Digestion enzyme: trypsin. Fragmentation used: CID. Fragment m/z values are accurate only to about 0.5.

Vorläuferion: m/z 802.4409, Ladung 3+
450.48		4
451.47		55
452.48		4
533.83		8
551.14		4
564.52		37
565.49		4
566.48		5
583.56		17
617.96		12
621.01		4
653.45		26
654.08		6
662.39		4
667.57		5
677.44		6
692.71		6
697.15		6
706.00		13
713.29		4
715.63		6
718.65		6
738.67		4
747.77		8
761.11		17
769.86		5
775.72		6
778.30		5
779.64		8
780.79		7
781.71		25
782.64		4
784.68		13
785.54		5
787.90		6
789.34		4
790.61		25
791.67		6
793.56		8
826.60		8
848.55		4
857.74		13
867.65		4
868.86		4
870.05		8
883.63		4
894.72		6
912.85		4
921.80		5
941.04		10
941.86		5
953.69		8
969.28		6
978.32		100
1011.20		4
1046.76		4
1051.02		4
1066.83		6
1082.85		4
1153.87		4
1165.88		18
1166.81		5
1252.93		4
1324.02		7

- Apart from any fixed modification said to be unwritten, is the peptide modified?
  Yes. The peptide carries the following: a TMTpro tag on the N-terminus and a TMTpro tag on K17.

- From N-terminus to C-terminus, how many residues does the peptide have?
  A total of 17 residues.

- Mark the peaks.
  451.47: y1 +K[TMTpro]
564.52: y2 +L
692.71: y3 +Q
779.64: y4 +S
894.72: y5 +D
1082.85: y7 +ST
1153.87: y8 +A
621.01: y9^2 +S
953.69: b6
1066.83: b7 +I
1165.88: b8 +V
583.56: b8^2
1252.93: b9 +S
706.00: b11^2 +AS
857.74: b14^2 +TDS
978.32: b16^2 +QL
617.96: b9-H2O^2
653.45: b10-H2O^2
747.77: b12-H2O^2
565.49: y2 iso1
1166.81: b8 iso1

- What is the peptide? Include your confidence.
  1. [TMTpro]-FVSGEEIVSASTDSQLK[TMTpro] (99%)

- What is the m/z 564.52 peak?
  m/z: 564.52 | Ion: y2 | Description: the last 2 residues (LK), charge 1+